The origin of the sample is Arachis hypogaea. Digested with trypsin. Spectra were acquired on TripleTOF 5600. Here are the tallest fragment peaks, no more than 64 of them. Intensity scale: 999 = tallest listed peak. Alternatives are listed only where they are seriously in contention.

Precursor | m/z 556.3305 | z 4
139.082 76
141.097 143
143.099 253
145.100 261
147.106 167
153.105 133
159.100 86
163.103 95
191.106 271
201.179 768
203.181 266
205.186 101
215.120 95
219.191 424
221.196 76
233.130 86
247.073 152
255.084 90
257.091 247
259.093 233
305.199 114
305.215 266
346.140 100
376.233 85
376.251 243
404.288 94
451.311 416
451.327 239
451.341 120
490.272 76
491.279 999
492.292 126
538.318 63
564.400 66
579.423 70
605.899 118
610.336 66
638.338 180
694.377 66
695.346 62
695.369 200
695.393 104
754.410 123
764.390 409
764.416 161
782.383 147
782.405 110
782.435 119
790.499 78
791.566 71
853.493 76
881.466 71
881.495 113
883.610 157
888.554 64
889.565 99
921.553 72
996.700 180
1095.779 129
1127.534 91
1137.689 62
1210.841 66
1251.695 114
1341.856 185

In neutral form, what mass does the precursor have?
From (m/z − 1.00728) × 4 we get 2221.293 Da.

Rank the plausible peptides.
(+304.21)-ADFGSVMDVLK(+304.21)K(+304.21)
Chance of being right: 0.99
Lower-ranked matches: none

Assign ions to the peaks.
y1 +K(+304.21): 451.311
y2 +K(+304.21): 883.610
y3 +L: 996.700
y4 +V: 1095.779
y5 2+ +D: 605.899
y6 +M: 1341.856
b1 +(+304.21)-A: 376.251
b2 +D: 491.279
b3 +F: 638.338
b4 +G: 695.369
b5 +S: 782.405
b6 +V: 881.466
b8 +MD: 1127.534
b5-H2O: 764.390
whole tag: 305.215

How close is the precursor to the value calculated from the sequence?
Expected m/z 556.3300; deviation +0.9 ppm.

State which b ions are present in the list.
b1, b2, b3, b4, b5, b6 and b8.

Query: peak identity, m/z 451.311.
m/z: 451.311 | Ion: y1 | Description: the last residue (K), charge 1+

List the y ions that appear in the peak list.
y1, y2, y3, y4, y5 and y6.